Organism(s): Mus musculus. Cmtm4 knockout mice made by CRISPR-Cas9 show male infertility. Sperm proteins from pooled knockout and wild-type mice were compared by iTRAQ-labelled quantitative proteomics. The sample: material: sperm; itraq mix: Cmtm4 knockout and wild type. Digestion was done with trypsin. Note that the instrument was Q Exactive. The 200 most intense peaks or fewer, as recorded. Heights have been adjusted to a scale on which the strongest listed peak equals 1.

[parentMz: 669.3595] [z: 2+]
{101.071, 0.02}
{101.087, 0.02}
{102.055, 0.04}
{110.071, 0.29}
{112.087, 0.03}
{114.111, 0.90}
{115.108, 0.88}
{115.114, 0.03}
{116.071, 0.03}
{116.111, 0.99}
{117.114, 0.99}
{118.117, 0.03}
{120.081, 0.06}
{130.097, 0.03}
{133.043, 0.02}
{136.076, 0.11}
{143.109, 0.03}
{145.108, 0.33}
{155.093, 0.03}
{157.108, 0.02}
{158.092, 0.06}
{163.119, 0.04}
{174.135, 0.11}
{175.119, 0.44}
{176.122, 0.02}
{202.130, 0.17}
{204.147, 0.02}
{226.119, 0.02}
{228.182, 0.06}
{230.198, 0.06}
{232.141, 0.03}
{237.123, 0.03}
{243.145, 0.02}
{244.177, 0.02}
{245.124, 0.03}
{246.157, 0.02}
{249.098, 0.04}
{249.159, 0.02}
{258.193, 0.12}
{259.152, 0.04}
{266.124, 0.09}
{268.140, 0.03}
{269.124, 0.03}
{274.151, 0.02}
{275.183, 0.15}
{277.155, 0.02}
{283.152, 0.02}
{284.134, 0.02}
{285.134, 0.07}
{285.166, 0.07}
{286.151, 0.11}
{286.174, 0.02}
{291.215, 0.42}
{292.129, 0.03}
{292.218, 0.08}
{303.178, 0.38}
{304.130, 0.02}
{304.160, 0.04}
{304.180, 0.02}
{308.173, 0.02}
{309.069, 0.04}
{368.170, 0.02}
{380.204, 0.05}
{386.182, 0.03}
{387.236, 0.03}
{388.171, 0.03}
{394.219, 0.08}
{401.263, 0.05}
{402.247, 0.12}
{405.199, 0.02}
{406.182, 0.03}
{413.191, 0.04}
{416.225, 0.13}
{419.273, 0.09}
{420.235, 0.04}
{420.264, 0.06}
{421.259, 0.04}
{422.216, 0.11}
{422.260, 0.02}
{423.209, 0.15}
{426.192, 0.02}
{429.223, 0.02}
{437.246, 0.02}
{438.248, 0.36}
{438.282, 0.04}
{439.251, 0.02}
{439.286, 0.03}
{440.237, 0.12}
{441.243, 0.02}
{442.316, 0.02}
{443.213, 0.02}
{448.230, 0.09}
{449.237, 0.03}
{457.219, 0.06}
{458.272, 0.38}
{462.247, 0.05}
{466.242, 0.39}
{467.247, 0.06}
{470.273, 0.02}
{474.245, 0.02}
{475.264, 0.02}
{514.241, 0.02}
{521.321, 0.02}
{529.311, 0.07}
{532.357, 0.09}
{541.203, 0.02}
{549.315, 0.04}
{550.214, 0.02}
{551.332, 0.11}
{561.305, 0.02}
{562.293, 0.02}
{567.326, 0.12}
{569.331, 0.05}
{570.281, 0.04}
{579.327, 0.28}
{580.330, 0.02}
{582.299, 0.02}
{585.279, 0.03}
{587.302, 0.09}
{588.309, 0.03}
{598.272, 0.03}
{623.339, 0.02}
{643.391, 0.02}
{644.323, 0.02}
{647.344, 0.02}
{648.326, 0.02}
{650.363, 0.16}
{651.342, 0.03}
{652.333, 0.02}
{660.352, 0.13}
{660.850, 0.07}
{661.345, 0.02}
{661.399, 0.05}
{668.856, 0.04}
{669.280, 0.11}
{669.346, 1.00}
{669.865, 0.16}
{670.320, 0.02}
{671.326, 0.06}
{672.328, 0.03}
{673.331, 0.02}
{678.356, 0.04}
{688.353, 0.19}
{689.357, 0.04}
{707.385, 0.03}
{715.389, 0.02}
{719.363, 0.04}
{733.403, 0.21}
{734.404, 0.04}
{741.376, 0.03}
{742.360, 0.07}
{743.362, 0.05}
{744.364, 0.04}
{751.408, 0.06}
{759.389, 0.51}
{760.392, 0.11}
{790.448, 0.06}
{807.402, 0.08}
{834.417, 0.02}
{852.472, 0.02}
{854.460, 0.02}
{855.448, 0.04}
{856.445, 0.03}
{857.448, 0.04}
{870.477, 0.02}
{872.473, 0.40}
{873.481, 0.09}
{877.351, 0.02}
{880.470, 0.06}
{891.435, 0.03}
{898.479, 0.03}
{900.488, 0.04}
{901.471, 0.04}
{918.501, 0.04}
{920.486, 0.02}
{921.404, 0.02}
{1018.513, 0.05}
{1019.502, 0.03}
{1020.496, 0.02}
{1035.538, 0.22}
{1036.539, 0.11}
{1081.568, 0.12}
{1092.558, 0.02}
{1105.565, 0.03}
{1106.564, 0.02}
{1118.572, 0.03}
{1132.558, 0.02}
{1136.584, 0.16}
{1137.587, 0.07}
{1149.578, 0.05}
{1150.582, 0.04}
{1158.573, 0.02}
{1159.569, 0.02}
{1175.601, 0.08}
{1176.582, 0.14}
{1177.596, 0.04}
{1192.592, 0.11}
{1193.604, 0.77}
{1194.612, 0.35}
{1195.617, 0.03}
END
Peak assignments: 175.119 -> y1 +R; 440.237 -> y3 +HQ; 587.302 -> y4 +F; 688.353 -> y5 +T; 759.389 -> y6 +A; 872.473 -> y7 +L; 1136.584 -> y9 +TY; 202.130 -> b1 +[iTRAQ4plex]-G; 303.178 -> b2 +T; 466.242 -> b3 +Y; 579.327 -> b4 +L; 650.363 -> b5 +A; 751.408 -> b6 +T; 898.479 -> b7 +F; 1035.538 -> b8 +H; 582.299 -> b9^2+ +Q; 157.108 -> y1-H2O; 158.092 -> y1-NH3; 286.151 -> y2-NH3; 423.209 -> y3-NH3; 570.281 -> y4-NH3; 671.326 -> y5-NH3; 741.376 -> y6-H2O; 742.360 -> y6-NH3; 854.460 -> y7-H2O; 855.448 -> y7-NH3; 1018.513 -> y8-NH3; 1118.572 -> y9-H2O; 285.166 -> b2-H2O; 448.230 -> b3-H2O; 733.403 -> b6-H2O; 880.470 -> b7-H2O; 174.135 -> a1; 275.183 -> a2; 438.248 -> a3; 551.332 -> a4; 660.352 -> precursor-H2O^2+; 249.159 -> int(YL-CO); 266.124 -> int(HQ); 277.155 -> int(YL); 285.134 -> int(FH); 286.174 -> int(LAT); 368.170 -> int(TFH-H2O); 386.182 -> int(TFH); 413.191 -> int(FHQ); 449.237 -> int(TYLA); 457.219 -> int(ATFH); 514.241 -> int(TFHQ); 101.071 -> Q immonium; 110.071 -> H immonium; 112.087 -> R-NH3 immonium; 120.081 -> F immonium; 136.076 -> Y immonium; 145.108 -> intact tag; 114.111 -> reporter ion; 115.108 -> reporter ion; 115.114 -> reporter ion; 116.111 -> reporter ion; 117.114 -> reporter ion; 118.117 -> reporter ion isotope; 176.122 -> y1 isotope; 304.180 -> b2 isotope; 439.251 -> a3 isotope; 441.243 -> y3 isotope; 467.247 -> b3 isotope; 580.330 -> b4 isotope; 588.309 -> y4 isotope; 660.850 -> precursor-H2O^2+ isotope; 672.328 -> y5-NH3 isotope; 673.331 -> y5-NH3 2nd isotope; 689.357 -> y5 isotope; 734.404 -> b6-H2O isotope; 743.362 -> y6-NH3 isotope; 744.364 -> y6-NH3 2nd isotope; 760.392 -> y6 isotope; 856.445 -> y7-NH3 isotope; 873.481 -> y7 isotope; 1036.539 -> b8 isotope; 1137.587 -> y9 isotope
Putative peptide: [iTRAQ4plex]-GTYLATFHQR
Certainty: 99%
Close rivals: nothing close
Calculated mass: 1336.7010 Da
Precursor error: +2.6 ppm
Intensity explained: 60%
Cleavages seen: 9 of 9
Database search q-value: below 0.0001
Organism: Mus musculus
Order not shown by the fragments: none